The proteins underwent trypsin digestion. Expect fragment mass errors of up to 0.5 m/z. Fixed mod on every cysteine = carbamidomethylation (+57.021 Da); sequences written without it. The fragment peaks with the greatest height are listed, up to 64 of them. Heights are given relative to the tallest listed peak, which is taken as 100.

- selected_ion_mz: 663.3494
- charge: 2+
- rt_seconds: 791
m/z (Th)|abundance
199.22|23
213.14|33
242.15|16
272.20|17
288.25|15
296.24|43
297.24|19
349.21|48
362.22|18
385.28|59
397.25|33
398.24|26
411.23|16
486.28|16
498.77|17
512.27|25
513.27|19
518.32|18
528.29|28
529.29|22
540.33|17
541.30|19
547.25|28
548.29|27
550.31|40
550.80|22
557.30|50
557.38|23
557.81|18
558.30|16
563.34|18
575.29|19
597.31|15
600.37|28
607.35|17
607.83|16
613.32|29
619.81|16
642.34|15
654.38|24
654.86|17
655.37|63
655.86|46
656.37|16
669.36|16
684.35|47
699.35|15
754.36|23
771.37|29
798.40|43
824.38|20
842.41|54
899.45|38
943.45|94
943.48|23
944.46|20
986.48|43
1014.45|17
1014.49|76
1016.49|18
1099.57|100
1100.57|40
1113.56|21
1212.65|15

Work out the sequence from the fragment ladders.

Given a precursor m/z of 663.3494 and a charge of 2+, the neutral mass equals 1324.684 Da.

y ladder (C-terminus first), start = water + proton (19.018):
y? 349.21: +330.19 = unidentified residues
y? 512.27: +163.06 = Y
y? 613.32: +101.05 = T
y? 684.35: +71.03 = A
y? 798.40: +114.05 = N
y? 899.45: +101.05 = T
y? 986.48: +87.03 = S
y? 1099.57: +113.09 = L/I
y? 1212.65: +113.08 = L/I
Last y ion to whole peptide (MH+): 113.04 = L/I

The b-ion series, read from the N-terminus, with a start of 1.007 (one proton):
b? 528.29: +527.28 = unidentified residues
b? 642.34: +114.05 = N

These steps get as far as LLLSTNATY{330.19}, leaving the gaps open. Leu and Ile weigh the same, so both are written L.

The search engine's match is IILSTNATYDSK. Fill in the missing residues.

The gap of 330.19 is DSK, calculated 330.154.
Calculated mass 1324.687 Da; observed 1324.684 Da.

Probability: 99%
Fragment matches: 1099.57 y10; 349.21 y3; 684.35 y6; 798.40 y7; 986.48 y9; 1100.57 y10 iso1; 550.31 y10^2+; 899.45 y8; 613.32 y5; 528.29 b5; 512.27 y4; 654.38 precursor-H2O^2+; 199.22 a2; 642.34 b6; 1212.65 y11